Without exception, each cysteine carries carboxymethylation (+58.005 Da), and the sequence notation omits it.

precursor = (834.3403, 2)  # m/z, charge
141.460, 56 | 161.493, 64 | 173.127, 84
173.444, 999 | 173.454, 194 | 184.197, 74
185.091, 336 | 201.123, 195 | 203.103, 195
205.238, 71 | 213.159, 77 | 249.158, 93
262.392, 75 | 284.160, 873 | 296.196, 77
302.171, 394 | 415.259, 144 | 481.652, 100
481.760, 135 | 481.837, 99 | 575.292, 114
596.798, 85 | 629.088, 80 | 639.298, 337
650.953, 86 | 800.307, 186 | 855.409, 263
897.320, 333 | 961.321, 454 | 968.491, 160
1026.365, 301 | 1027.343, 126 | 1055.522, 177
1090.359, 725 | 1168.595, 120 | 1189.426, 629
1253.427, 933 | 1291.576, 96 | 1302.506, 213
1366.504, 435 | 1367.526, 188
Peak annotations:
mz,ion
1253.427,y9
284.160,b3-H2O
1090.359,y8
1189.426,y9-CH4SO
961.321,y7
1366.504,y10
302.171,b3
639.298,y5
185.091,b2-H2O
897.320,y7-CH4SO
1026.365,y8-CH4SO
1302.506,y10-CH4SO
201.123,internal-TV
203.103,b2
800.307,y6
415.259,b4
575.292,y5-CH4SO
173.127,internal-TV-CO
213.159,internal-VL
Candidates:
  TTVLYECCPGYM(+15.99)R [98%]
Modified residues: oxidation on M12
Calculated mass: 1666.6677 Da
Matched intensity: 67%
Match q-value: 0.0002
From protein: Periostin (POSTN, Q15063)
Residues: 73-85
Residues the ladder does not order: P9-R13

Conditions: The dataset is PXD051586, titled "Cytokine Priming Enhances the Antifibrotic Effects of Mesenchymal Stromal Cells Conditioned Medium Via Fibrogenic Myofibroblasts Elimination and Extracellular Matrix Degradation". Sampled organism(s): Homo sapiens. The study tests whether conditioned medium from human adipose-derived mesenchymal stromal cells promotes fibrosis resolution in vitro, and whether cytokine priming of the cells enhances this effect. The secreted proteome of resting and cytokine-primed stromal cell conditioned medium from four donors was profiled by label-free LC-MS/MS. Recorded for this sample: strain: adipose-derived mesenchymal stromal cells; material: conditioned medium; treatment: none (resting); extract: proteins retained on 3 kDa filter. The protease used was trypsin. Recorded on Orbitrap Fusion.